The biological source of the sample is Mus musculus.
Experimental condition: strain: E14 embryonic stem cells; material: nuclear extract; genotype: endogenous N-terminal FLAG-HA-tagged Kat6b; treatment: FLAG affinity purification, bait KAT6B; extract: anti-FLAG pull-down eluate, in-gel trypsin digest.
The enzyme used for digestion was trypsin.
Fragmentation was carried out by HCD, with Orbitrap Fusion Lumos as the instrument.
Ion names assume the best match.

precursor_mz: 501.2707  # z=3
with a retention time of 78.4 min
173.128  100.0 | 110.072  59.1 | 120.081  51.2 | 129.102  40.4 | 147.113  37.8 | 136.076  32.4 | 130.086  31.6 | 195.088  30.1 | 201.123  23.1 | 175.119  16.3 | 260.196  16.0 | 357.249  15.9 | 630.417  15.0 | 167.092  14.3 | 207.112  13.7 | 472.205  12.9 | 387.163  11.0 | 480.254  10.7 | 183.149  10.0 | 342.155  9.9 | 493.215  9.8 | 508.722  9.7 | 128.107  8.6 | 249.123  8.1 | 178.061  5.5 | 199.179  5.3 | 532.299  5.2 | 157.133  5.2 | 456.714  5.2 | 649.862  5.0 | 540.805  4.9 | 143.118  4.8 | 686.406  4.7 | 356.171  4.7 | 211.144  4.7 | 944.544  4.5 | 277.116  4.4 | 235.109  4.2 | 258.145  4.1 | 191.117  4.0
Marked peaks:
y1 +K 147.113
y2 +L 260.196
y6 630.417
b2 +GH 195.088
b3 +F 342.155
b6^2 +YMH 387.163
b9^2 +VGS 508.722
y1-H2O 129.102
y1-NH3 130.086
a2 167.092
int. SL-CO 173.128
int. SL 201.123
int. GSL 258.145
imm(H) 110.072
imm(F) 120.081
imm(Y) 136.076
Top hit: GHFYMHVGSLLLK (0.99)
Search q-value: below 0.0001
Protein match: E3 SUMO-protein ligase RanBP2 (Ranbp2, Q9ERU9)
Taxon: Mus musculus